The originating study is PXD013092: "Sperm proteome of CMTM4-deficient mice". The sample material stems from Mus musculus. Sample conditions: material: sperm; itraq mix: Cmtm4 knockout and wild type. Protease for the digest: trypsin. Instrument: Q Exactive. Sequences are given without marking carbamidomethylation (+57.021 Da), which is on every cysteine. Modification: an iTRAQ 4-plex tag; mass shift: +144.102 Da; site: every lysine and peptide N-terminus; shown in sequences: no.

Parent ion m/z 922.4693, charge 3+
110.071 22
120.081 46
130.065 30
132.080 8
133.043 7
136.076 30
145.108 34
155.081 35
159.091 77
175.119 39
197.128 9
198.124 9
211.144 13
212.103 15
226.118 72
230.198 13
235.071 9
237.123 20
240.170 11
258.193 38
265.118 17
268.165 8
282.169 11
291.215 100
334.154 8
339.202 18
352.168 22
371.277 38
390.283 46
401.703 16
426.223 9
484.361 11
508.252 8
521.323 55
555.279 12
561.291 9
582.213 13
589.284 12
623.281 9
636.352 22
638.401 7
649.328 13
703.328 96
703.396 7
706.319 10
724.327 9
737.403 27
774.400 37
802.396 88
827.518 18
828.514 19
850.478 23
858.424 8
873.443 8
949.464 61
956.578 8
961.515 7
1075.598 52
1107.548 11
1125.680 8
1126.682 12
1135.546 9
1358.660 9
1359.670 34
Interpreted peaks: 291.215 [y1], 390.283 [y2], 521.323 [y3], 636.352 [y4], 737.403 [y5], 850.478 [y6], 1075.598 [y8], 282.169 [b1], 426.223 [b3], 589.284 [b4], 703.328 [b5], 352.168 [b5^2], 802.396 [b6], 401.703 [b6^2], 949.464 [b7], 1135.546 [b8], 961.515 [y7-17], 561.291 [a4], 774.400 [a6], 1107.548 [a8], 155.081 [int PG], 198.124 [int PQ-28], 211.144 [int LP], 212.103 [int NP], 226.118 [int PQ], 268.165 [int PGL], 334.154 [int FW], 339.202 [int LPQ], 555.279 [int PQLTD], 110.071 [Imm-H], 120.081 [Imm-F], 136.076 [Imm-Y], 159.091 [Imm-W], 145.108 [tag ion]
Peptide candidates:
- HGSYNVFWSSNPGLPQLTDMVK 99%
Molecular formula: C120[13C]6H189N31[15N]2O35S
Precursor mass error: -0.9 ppm
Backbone bonds with an ion: 14 of 21
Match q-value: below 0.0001
Source protein: Mannosyl-oligosaccharide glucosidase (Mogs, Q80UM7)
Position in protein: 256-277
Neutral mass: 2764.386 Da
Residues the ladder does not order: G2-S3, S9-L14, P15-Q16